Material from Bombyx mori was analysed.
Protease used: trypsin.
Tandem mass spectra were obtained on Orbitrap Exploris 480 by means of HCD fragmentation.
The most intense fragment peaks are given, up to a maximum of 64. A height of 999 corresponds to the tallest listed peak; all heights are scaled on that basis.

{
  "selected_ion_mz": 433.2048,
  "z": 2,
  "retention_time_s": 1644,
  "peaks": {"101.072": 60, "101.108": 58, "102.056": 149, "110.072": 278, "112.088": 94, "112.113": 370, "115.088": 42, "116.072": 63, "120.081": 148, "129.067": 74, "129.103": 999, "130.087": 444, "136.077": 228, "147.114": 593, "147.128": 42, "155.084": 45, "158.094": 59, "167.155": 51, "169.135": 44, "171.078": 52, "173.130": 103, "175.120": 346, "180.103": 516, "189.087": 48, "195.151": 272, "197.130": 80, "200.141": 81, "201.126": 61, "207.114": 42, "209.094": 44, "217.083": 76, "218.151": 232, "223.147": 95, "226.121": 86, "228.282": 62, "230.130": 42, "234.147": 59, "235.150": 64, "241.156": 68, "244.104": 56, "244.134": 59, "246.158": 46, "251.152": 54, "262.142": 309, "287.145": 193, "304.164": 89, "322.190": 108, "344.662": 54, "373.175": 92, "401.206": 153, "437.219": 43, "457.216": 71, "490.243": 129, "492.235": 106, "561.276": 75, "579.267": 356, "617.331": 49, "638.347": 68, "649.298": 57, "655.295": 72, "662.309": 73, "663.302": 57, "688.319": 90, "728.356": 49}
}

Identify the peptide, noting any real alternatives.
1. (+26)-IM(ox)STEDK (confidence 90%)

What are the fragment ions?
ion	m/z
y1-H2O	129.103
y1	147.114
y1-NH3	130.087
a1	112.113
y5	579.267
y2	262.142
b2	287.145
precursor-CH4SO++	401.206
E immonium	102.056
y4	492.235
b2-CH4SO	223.147
y3-H2O	373.175
y6-CH4SO	662.309
b6-CH4SO	655.295
b4-H2O	457.216
y2-H2O	244.134
K immonium	101.108